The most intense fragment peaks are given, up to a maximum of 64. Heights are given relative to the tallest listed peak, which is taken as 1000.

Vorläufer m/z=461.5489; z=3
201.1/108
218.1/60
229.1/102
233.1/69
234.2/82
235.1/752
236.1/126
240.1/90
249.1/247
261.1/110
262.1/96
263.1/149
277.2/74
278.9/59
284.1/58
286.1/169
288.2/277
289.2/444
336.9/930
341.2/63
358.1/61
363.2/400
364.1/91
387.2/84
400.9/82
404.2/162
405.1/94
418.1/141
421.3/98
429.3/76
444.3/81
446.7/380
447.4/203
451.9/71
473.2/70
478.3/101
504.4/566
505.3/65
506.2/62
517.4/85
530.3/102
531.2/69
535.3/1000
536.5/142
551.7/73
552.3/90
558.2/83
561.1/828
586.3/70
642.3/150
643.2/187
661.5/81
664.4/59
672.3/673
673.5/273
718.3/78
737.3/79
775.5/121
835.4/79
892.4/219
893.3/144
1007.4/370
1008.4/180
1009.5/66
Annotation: 235.1 = a(2) | 262.1 = y(2) | 263.1 = b(2) | 336.9 = y(6)²⁺ | 358.1 = b(3)-H2O | 363.2 = y(3) | 364.1 = y(3) 13C | 418.1 = y(7)²⁺ | 444.3 = b(8)-H2O²⁺ | 446.7 = y(8)²⁺ | 473.2 = b(4)-H2O | 478.3 = y(4) | 504.4 = y(9)²⁺ | 530.3 = b(5)-H2O | 535.3 = y(5) | 561.1 = b(10)²⁺ or y(10)²⁺ | 642.3 = y(11)²⁺ | 672.3 = y(6) | 673.5 = y(6) 13C | 835.4 = y(7) | 892.4 = y(8) | 893.3 = y(8) 13C | 1007.4 = y(9) | 1008.4 = y(9) 13C
Putative IDs:
1. VYLDGYHGDTSR, near certain
Modified residues: none
Calculated monoisotopic mass: 1381.6262 Da
Intensity explained: 64%
Cleavages seen: 10 of 11
Measured neutral mass: 1381.625 Da

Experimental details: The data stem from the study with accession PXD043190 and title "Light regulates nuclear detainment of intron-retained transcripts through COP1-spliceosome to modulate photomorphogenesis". The specimen is from Arabidopsis thaliana. Conditions of this sample: genotype: DCS5 overexpression (YFP tag); treatment: immunoprecipitation bait DCS5 (YFP tag). Digestion enzyme: trypsin. MS instrument: Orbitrap Fusion | fragmentation: HCD. Fragments were measured at unit resolution, so match them within 0.5 m/z.